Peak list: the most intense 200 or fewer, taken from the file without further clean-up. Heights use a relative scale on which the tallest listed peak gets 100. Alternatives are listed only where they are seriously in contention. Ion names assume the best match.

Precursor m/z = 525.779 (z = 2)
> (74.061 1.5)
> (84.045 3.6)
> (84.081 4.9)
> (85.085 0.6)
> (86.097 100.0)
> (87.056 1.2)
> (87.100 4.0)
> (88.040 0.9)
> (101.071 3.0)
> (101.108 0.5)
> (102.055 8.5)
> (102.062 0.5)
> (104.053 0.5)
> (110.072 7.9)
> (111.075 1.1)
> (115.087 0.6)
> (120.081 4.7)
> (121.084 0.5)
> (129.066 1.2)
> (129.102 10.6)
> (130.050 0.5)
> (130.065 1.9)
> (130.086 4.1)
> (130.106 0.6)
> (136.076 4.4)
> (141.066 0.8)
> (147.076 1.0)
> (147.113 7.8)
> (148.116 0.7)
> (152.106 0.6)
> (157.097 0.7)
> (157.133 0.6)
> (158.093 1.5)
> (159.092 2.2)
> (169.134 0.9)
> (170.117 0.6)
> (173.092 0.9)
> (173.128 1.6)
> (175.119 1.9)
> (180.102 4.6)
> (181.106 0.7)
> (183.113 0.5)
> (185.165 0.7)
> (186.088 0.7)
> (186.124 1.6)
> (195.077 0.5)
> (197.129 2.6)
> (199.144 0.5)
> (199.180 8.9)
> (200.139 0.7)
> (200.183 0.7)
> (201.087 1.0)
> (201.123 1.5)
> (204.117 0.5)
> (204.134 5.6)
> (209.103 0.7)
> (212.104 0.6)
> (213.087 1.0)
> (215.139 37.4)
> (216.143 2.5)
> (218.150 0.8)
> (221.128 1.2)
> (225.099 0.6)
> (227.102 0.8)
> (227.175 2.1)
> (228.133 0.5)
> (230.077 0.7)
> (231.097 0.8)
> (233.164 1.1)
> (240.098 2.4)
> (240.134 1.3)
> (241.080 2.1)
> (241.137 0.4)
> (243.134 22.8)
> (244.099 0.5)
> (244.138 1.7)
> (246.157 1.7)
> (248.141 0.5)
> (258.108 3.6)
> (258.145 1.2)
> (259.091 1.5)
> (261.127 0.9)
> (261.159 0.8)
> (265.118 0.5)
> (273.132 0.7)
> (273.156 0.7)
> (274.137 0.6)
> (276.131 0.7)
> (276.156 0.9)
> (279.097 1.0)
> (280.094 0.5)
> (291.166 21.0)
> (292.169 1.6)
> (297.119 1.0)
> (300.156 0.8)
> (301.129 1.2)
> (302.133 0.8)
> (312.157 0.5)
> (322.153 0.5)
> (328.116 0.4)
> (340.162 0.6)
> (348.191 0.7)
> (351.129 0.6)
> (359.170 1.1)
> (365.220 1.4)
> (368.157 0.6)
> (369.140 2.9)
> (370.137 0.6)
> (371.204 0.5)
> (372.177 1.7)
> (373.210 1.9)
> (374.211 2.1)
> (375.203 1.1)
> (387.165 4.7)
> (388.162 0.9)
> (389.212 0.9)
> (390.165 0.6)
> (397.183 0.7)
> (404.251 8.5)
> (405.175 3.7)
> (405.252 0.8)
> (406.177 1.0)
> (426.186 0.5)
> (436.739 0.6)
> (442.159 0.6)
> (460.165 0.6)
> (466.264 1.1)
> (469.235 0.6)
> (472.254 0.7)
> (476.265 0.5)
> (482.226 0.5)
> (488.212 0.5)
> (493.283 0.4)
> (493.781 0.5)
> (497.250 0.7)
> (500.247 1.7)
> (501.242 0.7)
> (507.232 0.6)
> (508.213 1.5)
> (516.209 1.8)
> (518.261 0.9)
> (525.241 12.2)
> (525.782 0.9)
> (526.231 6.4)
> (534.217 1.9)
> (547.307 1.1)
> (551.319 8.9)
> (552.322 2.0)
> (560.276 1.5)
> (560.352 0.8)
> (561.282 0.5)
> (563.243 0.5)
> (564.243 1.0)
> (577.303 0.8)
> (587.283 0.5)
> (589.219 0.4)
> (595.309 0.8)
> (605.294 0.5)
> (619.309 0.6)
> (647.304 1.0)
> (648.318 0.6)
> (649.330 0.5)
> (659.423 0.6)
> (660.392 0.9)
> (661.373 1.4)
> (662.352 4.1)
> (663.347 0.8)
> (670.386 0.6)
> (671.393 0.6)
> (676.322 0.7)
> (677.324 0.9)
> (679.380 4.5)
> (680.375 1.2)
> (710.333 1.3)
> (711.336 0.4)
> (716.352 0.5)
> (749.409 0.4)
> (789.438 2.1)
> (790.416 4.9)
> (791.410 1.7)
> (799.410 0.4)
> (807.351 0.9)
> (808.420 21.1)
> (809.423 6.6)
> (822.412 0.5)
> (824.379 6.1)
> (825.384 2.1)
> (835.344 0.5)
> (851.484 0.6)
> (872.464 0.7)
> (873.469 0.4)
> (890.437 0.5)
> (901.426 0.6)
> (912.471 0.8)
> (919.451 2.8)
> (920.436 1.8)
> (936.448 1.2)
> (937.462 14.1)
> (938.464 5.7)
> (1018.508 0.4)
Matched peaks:
147.113,y(1)+ +K
204.134,y(2)+ +G
291.166,y(3)+ +S
404.251,y(4)+ +I
551.319,y(5)+ +F
679.380,y(6)+ +Q
808.420,y(7)+ +E
937.462,y(8)+ +E
469.235,y(8)++
243.134,b(2)+ +LE
372.177,b(3)+ +E
647.304,b(5)+ +QF
129.102,y(1)-H2O+
130.086,y(1)-NH3+
186.124,y(2)-H2O+
273.156,y(3)-H2O+
661.373,y(6)-H2O+
662.352,y(6)-NH3+
790.416,y(7)-H2O+
919.451,y(8)-H2O+
920.436,y(8)-NH3+
482.226,b(4)-H2O+
215.139,a(2)+
619.309,a(5)+
173.128,internal-IS-CO
183.113,internal-IS-H2O
201.123,internal-IS
231.097,internal-EE-CO
233.164,internal-FI-CO
240.098,internal-EQ-H2O
240.134,internal-ISG-H2O
241.080,internal-EE-H2O
258.108,internal-EQ
258.145,internal-ISG
259.091,internal-EE
261.159,internal-FI
348.191,internal-FIS
387.165,internal-EQF-H2O
405.175,internal-EQF
518.261,internal-EQFI
534.217,internal-EEQF
84.045,imm E-H2O
84.081,imm K-NH3
86.097,imm L/I
101.071,imm Q
101.108,imm K
102.055,imm E
120.081,imm F
85.085,imm K-NH3 isotope
87.100,imm L/I isotope
121.084,imm F isotope
148.116,y(1)+ isotope
216.143,a(2)+ isotope
241.137,internal-ISG-H2O isotope
244.138,b(2)+ isotope
292.169,y(3)+ isotope
405.252,y(4)+ isotope
406.177,internal-EQF isotope
552.322,y(5)+ isotope
809.423,y(7)+ isotope
938.464,y(8)+ isotope
Best match: LEEQFISGK
Reliability: 0.99
Mods: none
Chemical formula: C47H75N11O16
Share of listed intensity explained: 69%
Backbone bonds with an ion: 8 of 8
Measured neutral mass: 1049.543 Da
Likely also present: ILNDETFAK (2+), giving y(2)+ 218.150, b(2)+ 227.175, y(3)+ 365.220, y(4)+ 466.264, y(5)+ 595.309, y(6)+ 710.333, y(7)+ 824.379

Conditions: The sample material stems from Arabidopsis thaliana. Experimental condition: material: seedlings; time: 8 days growth, 6 h biotin labelling; medium: liquid medium; extract: streptavidin-purified biotinylated proteins, on-bead trypsin digest. The proteins underwent trypsin digestion. Run on Q Exactive Plus.